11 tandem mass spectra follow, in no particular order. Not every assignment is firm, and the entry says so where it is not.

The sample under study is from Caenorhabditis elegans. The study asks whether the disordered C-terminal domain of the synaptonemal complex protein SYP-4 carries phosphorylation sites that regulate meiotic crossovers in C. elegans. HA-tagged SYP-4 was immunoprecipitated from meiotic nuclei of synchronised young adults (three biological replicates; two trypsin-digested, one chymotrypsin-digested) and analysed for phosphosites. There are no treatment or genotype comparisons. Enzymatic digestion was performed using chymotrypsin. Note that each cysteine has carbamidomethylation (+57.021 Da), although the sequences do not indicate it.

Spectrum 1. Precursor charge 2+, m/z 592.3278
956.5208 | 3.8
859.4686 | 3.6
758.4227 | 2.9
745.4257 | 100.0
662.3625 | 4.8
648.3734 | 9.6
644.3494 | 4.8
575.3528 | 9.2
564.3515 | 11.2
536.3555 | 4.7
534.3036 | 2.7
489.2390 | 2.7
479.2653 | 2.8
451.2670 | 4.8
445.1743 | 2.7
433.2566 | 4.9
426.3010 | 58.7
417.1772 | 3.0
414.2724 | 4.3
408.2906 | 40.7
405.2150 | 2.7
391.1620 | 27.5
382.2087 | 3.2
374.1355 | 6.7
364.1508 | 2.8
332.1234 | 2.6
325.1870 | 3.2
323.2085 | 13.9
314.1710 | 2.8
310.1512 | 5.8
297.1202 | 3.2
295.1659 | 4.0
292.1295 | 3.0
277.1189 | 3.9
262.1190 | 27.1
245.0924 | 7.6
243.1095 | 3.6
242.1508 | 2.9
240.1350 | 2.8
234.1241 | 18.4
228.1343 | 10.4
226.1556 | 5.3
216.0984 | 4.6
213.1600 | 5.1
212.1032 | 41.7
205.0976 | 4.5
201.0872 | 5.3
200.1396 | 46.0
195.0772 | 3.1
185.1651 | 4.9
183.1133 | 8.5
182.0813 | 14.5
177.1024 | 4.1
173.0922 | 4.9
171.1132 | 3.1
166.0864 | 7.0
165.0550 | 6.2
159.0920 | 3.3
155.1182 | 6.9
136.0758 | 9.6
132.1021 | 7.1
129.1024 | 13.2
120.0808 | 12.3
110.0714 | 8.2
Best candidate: NLPNPPKQLY
Probability correct: 99%
Mods: none
Molecular formula: C55H86N14O15
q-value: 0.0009
Measured neutral mass: 1182.641 Da
Peaks accounted for: {"136.08": "immonium Y", "182.08": "y1", "200.14": "a2", "228.13": "b2", "295.17": "y2", "323.21": "PPK internal", "325.19": "b3", "405.22": "y3-H2O", "451.27": "PPKQ internal", "534.30": "PNPPK internal", "564.35": "PPKQL internal", "648.37": "y5", "662.36": "PNPPKQ internal", "745.43": "y6", "859.47": "y7", "956.52": "y8"}

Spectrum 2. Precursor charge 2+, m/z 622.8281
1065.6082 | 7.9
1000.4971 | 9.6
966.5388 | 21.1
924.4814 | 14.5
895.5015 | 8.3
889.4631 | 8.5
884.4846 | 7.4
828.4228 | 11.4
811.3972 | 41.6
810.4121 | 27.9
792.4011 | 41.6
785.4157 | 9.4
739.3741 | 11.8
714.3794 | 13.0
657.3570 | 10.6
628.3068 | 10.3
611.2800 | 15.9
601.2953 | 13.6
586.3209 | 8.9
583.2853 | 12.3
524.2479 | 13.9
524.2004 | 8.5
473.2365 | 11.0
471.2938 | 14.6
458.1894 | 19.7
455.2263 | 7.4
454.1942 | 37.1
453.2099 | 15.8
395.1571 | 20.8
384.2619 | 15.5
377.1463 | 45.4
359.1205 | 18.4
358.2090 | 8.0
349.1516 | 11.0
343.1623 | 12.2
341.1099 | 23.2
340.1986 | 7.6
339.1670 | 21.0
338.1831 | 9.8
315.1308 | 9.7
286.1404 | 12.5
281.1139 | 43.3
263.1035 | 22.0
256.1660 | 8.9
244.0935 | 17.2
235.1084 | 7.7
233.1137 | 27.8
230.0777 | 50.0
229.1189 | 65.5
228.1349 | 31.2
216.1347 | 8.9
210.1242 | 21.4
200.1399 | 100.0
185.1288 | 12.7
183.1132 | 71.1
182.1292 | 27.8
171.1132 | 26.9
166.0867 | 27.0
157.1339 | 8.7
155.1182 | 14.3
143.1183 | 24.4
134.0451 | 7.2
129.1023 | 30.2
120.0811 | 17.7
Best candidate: QVQDASKAIAVD
Probability correct: 90%
Mods: none
Molecular formula: C52H89N15O20
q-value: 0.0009
Measured neutral mass: 1243.642 Da
Peaks accounted for: {"134.05": "y1", "200.14": "a2", "210.12": "b2-H2O", "228.13": "b2", "233.11": "y2", "256.17": "AIA internal", "286.14": "y3-H2O", "315.13": "QDA internal", "338.18": "b3-H2O", "339.17": "b3-NH3", "343.16": "VQD internal", "358.21": "ASKA internal", "384.26": "KAIA internal", "453.21": "b4-H2O", "454.19": "b4-NH3", "524.25": "b5-H2O", "611.28": "b6-H2O", "739.37": "b7-H2O", "810.41": "b8-H2O", "811.40": "b8-NH3", "828.42": "b8", "889.46": "y9", "924.48": "b9-NH3", "1000.50": "y10-NH3"}

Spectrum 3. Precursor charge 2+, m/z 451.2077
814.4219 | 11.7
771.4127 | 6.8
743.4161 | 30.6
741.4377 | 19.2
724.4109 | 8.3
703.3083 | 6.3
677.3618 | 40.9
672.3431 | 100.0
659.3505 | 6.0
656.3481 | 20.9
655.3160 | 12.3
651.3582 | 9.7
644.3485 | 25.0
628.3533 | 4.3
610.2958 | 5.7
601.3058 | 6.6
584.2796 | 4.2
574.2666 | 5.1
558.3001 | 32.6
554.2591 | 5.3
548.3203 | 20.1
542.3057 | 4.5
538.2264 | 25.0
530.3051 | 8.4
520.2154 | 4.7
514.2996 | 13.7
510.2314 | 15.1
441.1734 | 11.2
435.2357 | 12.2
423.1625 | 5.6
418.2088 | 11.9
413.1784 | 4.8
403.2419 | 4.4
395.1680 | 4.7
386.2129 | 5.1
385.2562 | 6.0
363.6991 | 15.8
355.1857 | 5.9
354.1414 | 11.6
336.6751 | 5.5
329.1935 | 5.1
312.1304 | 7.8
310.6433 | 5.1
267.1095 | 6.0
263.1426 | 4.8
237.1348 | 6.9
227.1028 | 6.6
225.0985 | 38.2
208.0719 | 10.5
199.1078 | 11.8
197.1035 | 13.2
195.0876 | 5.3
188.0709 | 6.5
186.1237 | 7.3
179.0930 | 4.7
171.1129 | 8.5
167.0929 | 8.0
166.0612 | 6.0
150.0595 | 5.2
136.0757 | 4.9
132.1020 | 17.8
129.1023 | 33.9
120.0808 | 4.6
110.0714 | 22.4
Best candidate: TPESSHIM
Probability correct: 40%
Measured neutral mass: 900.401 Da
Peaks accounted for: {"110.07": "immonium H", "150.06": "y1", "171.11": "a2", "199.11": "b2", "263.14": "y2", "574.27": "y5", "703.31": "y6"}

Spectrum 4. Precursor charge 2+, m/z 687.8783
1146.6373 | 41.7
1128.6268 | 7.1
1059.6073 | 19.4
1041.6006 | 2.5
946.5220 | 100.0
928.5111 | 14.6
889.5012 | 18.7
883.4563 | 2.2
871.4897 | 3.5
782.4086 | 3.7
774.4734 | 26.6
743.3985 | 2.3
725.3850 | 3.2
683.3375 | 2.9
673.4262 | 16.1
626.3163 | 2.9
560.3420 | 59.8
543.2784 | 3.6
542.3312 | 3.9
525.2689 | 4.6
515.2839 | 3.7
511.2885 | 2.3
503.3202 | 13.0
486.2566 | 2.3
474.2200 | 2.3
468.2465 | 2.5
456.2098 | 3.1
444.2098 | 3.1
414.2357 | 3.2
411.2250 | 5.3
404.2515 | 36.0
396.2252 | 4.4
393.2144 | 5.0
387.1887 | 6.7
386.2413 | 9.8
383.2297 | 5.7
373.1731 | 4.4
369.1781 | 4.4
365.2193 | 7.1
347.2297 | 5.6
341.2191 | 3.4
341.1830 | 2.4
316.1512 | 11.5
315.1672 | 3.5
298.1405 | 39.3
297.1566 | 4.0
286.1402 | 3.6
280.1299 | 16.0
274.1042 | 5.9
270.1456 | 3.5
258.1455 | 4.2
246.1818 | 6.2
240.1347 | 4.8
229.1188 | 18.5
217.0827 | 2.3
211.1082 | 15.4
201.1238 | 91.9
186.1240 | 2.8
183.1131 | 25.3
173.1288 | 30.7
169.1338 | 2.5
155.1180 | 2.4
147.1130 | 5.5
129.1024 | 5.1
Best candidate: EVSLGDTIGVGTVK
Probability correct: 99%
Mods: none
Molecular formula: C59H103N15O22
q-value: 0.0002
Measured neutral mass: 1373.742 Da
Peaks accounted for: {"129.10": "y1-H2O", "147.11": "y1", "201.12": "a2", "211.11": "b2-H2O", "217.08": "DT internal", "229.12": "b2", "240.13": "SLG-H2O internal", "246.18": "y2", "258.15": "SLG internal", "274.10": "GDT internal", "286.14": "LGD internal", "298.14": "b3-H2O", "315.17": "GVGT internal", "316.15": "b3", "347.23": "y3", "373.17": "SLGD internal", "386.24": "y4-H2O", "387.19": "LGDT internal", "404.25": "y4", "411.23": "b4-H2O", "468.25": "b5-H2O", "486.26": "b5", "503.32": "y5", "542.33": "y6-H2O", "560.34": "y6", "673.43": "y7", "774.47": "y8", "871.49": "y9-H2O", "889.50": "y9", "928.51": "y10-H2O", "946.52": "y10", "1041.60": "y11-H2O", "1059.61": "y11", "1128.63": "y12-H2O", "1146.64": "y12"}

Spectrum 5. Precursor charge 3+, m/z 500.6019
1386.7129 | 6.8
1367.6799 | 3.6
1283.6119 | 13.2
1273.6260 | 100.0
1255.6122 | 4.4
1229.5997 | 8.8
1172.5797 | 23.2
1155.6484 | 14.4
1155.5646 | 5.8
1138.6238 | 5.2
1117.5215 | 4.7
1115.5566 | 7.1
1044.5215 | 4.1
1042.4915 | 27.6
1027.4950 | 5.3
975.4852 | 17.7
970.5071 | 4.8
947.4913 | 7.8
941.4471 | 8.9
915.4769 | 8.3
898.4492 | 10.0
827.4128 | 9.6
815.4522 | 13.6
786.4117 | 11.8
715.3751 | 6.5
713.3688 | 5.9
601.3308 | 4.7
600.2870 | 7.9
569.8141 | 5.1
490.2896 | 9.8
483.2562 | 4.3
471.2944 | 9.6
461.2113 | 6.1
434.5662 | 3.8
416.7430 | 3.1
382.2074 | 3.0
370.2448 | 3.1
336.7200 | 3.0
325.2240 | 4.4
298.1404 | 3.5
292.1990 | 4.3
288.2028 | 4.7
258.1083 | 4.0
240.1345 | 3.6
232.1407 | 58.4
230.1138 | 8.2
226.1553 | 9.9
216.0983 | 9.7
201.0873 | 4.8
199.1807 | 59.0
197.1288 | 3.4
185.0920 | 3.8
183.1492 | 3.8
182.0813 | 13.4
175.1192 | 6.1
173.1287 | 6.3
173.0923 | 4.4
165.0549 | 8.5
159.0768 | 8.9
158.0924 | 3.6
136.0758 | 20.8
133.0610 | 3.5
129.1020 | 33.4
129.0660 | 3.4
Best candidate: LITGAEANIRNDGR
Probability correct: 99%
Mods: none
Molecular formula: C61H106N22O22
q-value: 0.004
Measured neutral mass: 1498.784 Da
Peaks accounted for: {"129.07": "GA internal", "158.09": "y1-NH3", "159.08": "TG internal", "173.09": "AE-CO internal", "175.12": "y1", "199.18": "a2", "201.09": "AE internal", "230.11": "TGA internal", "232.14": "y2", "258.11": "GAE internal", "461.21": "y4", "600.29": "y5-NH3", "713.37": "y6-NH3", "827.41": "y7-NH3", "898.45": "y8-NH3", "915.48": "y8", "1027.50": "y9-NH3", "1044.52": "y9", "1115.56": "y10", "1172.58": "y11", "1255.61": "y12-H2O", "1273.63": "y12", "1386.71": "y13"}

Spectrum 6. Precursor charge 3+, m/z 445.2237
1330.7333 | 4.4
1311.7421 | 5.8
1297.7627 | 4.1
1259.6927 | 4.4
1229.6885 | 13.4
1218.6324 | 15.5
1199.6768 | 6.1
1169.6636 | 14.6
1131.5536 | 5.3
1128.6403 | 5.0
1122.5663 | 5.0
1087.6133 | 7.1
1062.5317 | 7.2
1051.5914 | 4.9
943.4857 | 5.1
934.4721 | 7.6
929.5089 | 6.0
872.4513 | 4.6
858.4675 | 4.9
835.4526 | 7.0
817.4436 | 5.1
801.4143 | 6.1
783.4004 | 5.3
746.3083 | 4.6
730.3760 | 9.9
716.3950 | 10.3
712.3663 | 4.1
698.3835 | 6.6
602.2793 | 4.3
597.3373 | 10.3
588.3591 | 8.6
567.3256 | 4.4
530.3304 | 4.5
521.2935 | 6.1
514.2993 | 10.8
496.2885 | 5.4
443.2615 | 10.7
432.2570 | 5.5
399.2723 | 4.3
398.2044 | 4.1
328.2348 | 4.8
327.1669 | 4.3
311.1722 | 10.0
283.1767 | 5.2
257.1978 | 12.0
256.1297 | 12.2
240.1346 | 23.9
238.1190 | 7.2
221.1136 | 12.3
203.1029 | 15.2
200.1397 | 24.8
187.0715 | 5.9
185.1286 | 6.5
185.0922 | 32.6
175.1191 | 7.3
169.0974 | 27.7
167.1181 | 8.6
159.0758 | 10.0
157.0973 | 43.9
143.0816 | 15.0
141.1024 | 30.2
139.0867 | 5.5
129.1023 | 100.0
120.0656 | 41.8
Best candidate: DRQSGSDRTGVR
Probability correct: 90%
Mods: none
Molecular formula: C50H88N22O21
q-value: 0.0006
Measured neutral mass: 1332.649 Da
Peaks accounted for: {"175.12": "y1", "432.26": "y4", "588.36": "y5", "746.31": "b7", "934.47": "y9", "1062.53": "y10", "1218.63": "y11"}

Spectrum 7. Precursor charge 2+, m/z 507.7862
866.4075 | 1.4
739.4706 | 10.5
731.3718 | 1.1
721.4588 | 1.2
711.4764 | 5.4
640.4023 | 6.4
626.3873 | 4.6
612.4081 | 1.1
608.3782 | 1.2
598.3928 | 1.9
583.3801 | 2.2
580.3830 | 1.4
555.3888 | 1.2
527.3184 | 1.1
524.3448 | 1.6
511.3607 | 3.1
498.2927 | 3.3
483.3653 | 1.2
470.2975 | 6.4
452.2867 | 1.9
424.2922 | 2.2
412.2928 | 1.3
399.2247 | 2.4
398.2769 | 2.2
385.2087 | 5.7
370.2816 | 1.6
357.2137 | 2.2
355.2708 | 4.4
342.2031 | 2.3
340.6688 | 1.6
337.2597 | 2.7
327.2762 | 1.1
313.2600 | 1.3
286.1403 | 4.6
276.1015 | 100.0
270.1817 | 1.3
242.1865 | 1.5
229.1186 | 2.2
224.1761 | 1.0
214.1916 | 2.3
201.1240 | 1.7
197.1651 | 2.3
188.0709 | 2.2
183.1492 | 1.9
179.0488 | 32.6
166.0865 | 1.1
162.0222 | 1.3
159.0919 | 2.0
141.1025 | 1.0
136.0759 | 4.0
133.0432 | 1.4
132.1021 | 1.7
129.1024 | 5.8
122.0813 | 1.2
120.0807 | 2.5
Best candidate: KLIDIGVPC
Probability correct: 99%
Mods: only the fixed ones
Molecular formula: C45H79N11O13S
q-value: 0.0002
Measured neutral mass: 1013.558 Da
Peaks accounted for: {"133.04": "immonium C(cam)", "179.05": "y1", "201.12": "ID-CO internal", "214.19": "a2", "224.18": "b2-H2O", "229.12": "ID internal", "242.19": "b2", "270.18": "IGV internal", "276.10": "y2", "286.14": "DIG internal", "327.28": "a3", "337.26": "b3-H2O", "342.20": "LID internal", "355.27": "b3", "385.21": "DIGV internal", "399.22": "IDIG internal", "452.29": "b4-H2O", "470.30": "b4", "555.39": "a5", "583.38": "b5", "612.41": "a6", "640.40": "b6", "711.48": "a7", "721.46": "b7-H2O", "739.47": "b7"}

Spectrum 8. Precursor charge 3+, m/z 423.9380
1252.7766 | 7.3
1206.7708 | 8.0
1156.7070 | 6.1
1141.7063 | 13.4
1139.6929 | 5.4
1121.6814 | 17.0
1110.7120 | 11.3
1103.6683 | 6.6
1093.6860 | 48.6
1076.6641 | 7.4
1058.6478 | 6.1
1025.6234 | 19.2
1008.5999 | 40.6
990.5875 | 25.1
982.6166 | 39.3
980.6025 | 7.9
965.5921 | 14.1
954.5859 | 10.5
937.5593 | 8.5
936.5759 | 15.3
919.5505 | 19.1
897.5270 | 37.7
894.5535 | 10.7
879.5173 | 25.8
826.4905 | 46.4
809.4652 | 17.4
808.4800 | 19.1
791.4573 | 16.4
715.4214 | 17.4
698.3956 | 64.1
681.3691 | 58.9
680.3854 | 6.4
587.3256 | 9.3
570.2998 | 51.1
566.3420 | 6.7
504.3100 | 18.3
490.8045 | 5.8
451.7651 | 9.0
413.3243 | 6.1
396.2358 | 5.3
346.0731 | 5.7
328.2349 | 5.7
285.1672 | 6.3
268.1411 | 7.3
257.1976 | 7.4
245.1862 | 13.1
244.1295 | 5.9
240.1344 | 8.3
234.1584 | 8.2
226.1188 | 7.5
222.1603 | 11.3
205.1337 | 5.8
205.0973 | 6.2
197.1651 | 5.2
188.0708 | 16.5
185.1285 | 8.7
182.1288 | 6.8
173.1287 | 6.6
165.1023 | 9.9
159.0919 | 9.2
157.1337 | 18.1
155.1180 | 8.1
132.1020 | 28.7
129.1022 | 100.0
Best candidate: KQRVADKKALL
Probability correct: 99%
Mods: none
Molecular formula: C56H104N18O15
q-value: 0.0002
Measured neutral mass: 1268.792 Da
Peaks accounted for: {"132.10": "y1", "240.13": "b2-NH3", "245.19": "y2", "328.23": "KKA internal", "396.24": "b3-NH3", "504.31": "b9-H2O(2+)", "566.34": "b5-NH3", "680.39": "b6-H2O", "681.37": "b6-NH3", "698.40": "b6", "808.48": "b7-H2O", "809.47": "b7-NH3", "826.49": "b7", "936.58": "b8-H2O", "937.56": "b8-NH3", "954.59": "b8", "1008.60": "b9-NH3", "1025.62": "b9", "1121.68": "b10-NH3", "1141.71": "y10"}

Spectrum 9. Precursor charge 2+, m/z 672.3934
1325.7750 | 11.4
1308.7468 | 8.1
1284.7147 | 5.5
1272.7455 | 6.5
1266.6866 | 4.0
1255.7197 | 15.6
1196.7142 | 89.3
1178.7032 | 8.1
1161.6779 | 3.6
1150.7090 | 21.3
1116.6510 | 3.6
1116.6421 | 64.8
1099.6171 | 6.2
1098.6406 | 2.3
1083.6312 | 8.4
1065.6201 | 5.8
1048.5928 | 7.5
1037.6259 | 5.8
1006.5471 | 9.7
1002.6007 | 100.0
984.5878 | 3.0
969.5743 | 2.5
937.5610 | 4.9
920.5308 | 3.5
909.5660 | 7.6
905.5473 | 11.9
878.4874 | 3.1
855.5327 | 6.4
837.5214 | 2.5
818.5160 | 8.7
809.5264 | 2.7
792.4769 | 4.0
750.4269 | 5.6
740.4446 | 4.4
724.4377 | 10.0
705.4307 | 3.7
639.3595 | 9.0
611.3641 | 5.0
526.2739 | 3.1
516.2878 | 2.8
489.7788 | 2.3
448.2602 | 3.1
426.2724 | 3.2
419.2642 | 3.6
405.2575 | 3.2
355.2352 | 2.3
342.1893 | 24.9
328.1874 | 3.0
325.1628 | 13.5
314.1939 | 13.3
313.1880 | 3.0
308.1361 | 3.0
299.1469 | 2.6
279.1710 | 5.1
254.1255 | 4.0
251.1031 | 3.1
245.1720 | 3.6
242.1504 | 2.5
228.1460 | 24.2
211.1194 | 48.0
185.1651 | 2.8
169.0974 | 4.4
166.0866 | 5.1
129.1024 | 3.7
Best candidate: ARNPSLK(+42.05)QQLF
Probability correct: 90%
Mods: trimethylation on K7
Molecular formula: C61H102N18O16
Measured neutral mass: 1342.772 Da
Peaks accounted for: {"166.09": "y1", "211.12": "b2-NH3", "228.15": "b2", "242.15": "QL internal", "279.17": "y2", "314.19": "a3", "325.16": "b3-NH3", "342.19": "b3", "405.26": "b7(2+)", "526.27": "b5", "611.36": "a6", "639.36": "b6", "705.43": "y5", "724.44": "PSLK(+42.05)QQ internal", "792.48": "b7-NH3", "818.52": "y6", "905.55": "y7", "909.57": "a8", "920.53": "b8-NH3", "937.56": "b8", "984.59": "y8-H2O", "1002.60": "y8", "1037.63": "a9", "1048.59": "b9-NH3", "1065.62": "b9", "1098.64": "y9-H2O", "1099.62": "y9-NH3", "1116.64": "y9", "1150.71": "a10", "1161.68": "b10-NH3", "1178.70": "b10", "1255.72": "y10-NH3", "1272.75": "y10"}

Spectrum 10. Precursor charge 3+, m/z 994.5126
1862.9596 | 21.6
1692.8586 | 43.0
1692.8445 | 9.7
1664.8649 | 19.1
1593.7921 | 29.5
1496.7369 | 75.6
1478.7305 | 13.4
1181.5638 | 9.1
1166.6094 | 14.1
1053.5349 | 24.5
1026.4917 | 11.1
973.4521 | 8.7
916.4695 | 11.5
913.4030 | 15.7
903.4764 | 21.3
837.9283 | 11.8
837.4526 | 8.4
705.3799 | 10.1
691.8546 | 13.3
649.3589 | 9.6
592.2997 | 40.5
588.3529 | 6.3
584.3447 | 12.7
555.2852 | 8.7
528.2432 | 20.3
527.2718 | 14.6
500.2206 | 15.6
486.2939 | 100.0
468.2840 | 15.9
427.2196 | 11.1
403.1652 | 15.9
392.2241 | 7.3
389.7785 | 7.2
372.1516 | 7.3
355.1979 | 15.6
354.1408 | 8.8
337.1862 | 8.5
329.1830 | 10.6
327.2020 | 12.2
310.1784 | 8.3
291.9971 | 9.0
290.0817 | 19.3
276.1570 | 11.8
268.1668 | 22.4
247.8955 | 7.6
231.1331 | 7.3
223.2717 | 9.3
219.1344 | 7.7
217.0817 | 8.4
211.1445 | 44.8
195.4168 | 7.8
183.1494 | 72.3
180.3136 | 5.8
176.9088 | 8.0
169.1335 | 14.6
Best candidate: KAGDVISTSGHLSENPVIGVEGNAYPIGSL
Probability correct: 90%
Mods: none
Molecular formula: C130H209N35O45
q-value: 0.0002
Measured neutral mass: 2980.516 Da
Peaks accounted for: {"183.15": "PI-CO internal", "211.14": "PI internal", "217.08": "SE internal", "219.13": "y2", "268.17": "PIG internal", "276.16": "y3", "355.20": "PIGS internal", "372.15": "EGNA internal", "468.28": "y5-H2O", "486.29": "y5", "527.27": "b11(2+)", "584.34": "b6", "649.36": "y6", "691.85": "b14(2+)", "837.93": "b17-H2O(2+)", "903.48": "b18(2+)", "916.47": "b10", "1053.53": "b11", "1166.61": "b12", "1478.73": "b15-H2O", "1496.74": "b15", "1593.79": "b16", "1664.86": "a17", "1692.86": "b17", "1862.96": "b19"}

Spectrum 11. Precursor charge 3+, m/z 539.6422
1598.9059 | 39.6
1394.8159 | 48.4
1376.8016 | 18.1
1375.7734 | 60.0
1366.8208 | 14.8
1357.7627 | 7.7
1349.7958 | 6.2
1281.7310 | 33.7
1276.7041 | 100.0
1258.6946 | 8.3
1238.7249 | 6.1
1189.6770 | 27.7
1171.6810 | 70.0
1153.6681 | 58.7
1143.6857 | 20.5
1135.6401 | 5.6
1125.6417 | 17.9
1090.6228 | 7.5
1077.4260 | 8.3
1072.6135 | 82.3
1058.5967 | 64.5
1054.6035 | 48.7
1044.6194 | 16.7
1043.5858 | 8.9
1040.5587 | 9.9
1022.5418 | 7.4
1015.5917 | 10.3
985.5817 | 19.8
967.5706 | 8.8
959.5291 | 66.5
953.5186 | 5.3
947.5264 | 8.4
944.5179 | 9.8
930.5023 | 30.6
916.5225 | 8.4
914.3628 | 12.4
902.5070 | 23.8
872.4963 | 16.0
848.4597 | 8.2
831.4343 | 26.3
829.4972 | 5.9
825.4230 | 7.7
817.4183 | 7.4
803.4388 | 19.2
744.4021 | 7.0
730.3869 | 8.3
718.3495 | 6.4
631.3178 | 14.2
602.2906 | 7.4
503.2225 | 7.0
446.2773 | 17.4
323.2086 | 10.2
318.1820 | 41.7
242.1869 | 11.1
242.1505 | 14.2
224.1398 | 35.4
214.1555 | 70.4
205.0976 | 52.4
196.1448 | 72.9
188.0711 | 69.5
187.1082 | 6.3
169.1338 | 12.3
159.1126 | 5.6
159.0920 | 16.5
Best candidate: QIVSGSRDKSIKLW
Probability correct: 90%
Mods: none
Molecular formula: C72H121N21O21
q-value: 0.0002
Measured neutral mass: 1615.905 Da
Peaks accounted for: {"159.09": "immonium W", "159.11": "VS-CO internal", "187.11": "VS internal", "205.10": "y1", "214.16": "a2", "224.14": "b2-H2O", "242.15": "b2", "242.19": "IK internal", "318.18": "y2", "323.21": "b3-H2O", "446.28": "y3", "825.42": "b8-H2O", "872.50": "y7-NH3", "953.52": "b9-H2O", "1040.56": "b10-H2O", "1189.68": "y10", "1258.69": "y11-H2O", "1276.70": "y11", "1281.73": "b12-H2O", "1357.76": "y12-H2O", "1375.77": "y12", "1394.82": "b13-H2O"}